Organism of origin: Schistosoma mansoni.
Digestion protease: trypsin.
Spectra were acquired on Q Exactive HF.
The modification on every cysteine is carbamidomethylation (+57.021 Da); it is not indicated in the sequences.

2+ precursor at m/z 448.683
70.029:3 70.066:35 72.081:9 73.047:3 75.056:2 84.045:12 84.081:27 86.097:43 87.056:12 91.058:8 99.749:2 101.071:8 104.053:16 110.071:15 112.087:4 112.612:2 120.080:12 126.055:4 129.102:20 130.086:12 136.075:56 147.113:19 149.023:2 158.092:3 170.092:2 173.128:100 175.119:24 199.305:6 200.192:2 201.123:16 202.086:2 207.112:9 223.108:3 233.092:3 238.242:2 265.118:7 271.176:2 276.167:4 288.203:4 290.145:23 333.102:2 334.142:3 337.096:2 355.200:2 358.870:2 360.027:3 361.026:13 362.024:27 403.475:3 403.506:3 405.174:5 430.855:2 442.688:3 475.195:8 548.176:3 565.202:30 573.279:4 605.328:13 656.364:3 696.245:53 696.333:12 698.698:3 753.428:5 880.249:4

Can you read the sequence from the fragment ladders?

The precursor appears at m/z 448.683 with charge 2+; its neutral mass is 895.351 Da.

y series, read from the C-terminus, starting from water plus a proton (19.018):
y1 175.119: +156.101 = R
y2 290.145: +115.026 = D
y3 405.174: +115.029 = D
y4 565.202: +160.028 = C(+57.02)
y5 696.245: +131.043 = M
Step from the last y ion to MH+: 200.11 = perhaps L/I + S, or T + V (order unknown)

That gives <200.11>MCDDR; these steps do not settle the rest.

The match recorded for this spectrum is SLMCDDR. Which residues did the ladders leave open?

200.11 = SL (calculated 200.116)
Total: 895.353 Da calculated, 895.351 Da from the precursor.

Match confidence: almost certain, 99%
Fragment ions: 175.119 [y1] | 290.145 [y2] | 405.174 [y3] | 565.202 [y4] | 696.245 [y5] | 201.123 [b2] | 158.092 [y1-NH3] | 548.176 [y4-NH3] | 173.128 [a2] | 86.097 [immonium L/I] | 104.053 [immonium M] | 112.087 [immonium R-NH3]